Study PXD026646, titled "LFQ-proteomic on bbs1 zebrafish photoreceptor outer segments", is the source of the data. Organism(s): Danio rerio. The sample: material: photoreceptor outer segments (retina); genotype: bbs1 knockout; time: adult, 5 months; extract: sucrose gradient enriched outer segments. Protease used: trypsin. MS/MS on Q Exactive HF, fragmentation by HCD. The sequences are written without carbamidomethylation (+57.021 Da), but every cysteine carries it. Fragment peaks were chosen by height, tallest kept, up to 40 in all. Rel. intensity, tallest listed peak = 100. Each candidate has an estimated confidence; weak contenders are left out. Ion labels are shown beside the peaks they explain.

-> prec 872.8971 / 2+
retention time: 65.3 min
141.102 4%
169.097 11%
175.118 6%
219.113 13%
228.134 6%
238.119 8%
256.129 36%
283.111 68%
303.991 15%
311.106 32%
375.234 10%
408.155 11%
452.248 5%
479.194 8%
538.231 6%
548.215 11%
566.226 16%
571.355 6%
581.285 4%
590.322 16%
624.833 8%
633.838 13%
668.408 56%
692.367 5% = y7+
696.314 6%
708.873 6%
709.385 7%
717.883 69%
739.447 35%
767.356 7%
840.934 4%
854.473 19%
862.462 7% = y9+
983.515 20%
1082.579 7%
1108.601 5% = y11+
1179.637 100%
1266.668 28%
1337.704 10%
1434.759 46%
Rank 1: MDENM[+15.9949]FVAVTSTNAAK
Estimated probability: 0.55
Next best: anything else 0.45
Observed mass: 1743.780 Da
Further peaks fit a co-eluting peptide: M[+15.9949]YPASPVEDAPPVSLR/2 at m/z 872.93, with y1+ at 175.118 | b2+ at 311.106 | y3+ at 375.234 | b3+ at 408.155 | b4+ at 479.194 | b5+ at 566.226 | y5+ at 571.355 | y6+ at 668.408 | y7+ at 739.447 | y8+ at 854.473 | y9+ at 983.515 | y10+ at 1082.579 | y11+ at 1179.637 | y12+ at 1266.668 | y13+ at 1337.704 | y14+ at 1434.759